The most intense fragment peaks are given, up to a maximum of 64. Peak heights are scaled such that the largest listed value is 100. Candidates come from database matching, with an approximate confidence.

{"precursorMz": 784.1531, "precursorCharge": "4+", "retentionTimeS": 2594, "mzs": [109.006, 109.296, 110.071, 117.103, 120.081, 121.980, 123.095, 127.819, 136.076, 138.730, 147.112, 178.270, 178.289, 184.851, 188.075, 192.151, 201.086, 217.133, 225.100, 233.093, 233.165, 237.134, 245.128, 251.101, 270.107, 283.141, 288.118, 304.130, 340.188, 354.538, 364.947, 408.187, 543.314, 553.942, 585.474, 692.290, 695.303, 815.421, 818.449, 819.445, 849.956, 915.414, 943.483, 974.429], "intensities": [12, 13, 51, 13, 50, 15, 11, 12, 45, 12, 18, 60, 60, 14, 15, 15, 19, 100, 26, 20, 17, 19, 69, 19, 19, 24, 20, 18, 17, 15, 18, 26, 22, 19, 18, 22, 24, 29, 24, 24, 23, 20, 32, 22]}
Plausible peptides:
1) PFYSAEIAESIQVHSPVVHVQANSPEGLK (0.90)
Molecular formula: C141H217N37O44
Mass error: -1.5 ppm
Cleavages seen: 8 of 28
Organism: Homo sapiens
Order not fixed by the main ion series: P1-F2, S4-E6, I7-V13, H14-V20, A22-S24, P25-L28
Identified fragments: 217.133 -> a2+, 245.128 -> b2+, 110.071 -> H immonium, 120.081 -> F immonium, 136.076 -> Y immonium, 943.483 -> y9+, 815.421 -> y8+, 408.187 -> b3+, 225.100 -> int. HS, 695.303 -> b6+, 849.956 -> y16++, 543.314 -> y5+, 233.093 -> int. YS-H2O, 288.118 -> int. SAE, 270.107 -> int. SAE-H2O, 201.086 -> int. AE, 237.134 -> int. VH, 251.101 -> int. YS, 147.112 -> y1+

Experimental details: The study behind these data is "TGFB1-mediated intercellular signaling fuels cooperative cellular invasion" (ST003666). The sample comes from Homo sapiens. Sample conditions: material: conditioned medium; strain: leader subpopulation. The enzyme used for digestion was trypsin. Acquisition details: instrument Thermo Orbitrap Fusion Lumos Tribrid, fragmentation HCD.